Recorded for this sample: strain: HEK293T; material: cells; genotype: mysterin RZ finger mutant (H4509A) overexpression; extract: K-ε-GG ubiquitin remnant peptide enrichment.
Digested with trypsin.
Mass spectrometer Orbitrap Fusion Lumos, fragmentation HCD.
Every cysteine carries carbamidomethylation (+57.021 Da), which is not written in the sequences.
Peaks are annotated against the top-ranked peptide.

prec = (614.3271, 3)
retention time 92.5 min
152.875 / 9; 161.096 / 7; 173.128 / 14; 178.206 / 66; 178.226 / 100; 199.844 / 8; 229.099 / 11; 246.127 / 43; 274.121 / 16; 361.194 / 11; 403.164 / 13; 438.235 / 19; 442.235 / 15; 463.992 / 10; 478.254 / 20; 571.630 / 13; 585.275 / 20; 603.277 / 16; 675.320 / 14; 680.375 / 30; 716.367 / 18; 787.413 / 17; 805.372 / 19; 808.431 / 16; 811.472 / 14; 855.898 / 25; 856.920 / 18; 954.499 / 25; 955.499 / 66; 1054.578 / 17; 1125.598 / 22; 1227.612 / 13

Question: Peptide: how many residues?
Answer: The peptide has 15 residues.

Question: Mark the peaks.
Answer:
955.499 y_7
246.127 a_2
680.375 y_5
1125.598 y_9
478.254 y_7^2
585.275 b_5-H2O
438.235 y_4
716.367 b_6
787.413 b_7
1054.578 y_8
603.277 b_5
808.431 y_6
274.121 b_2
403.164 b_3

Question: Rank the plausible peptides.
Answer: CIESLIAVFQK[GG]YAGK, confident, 99%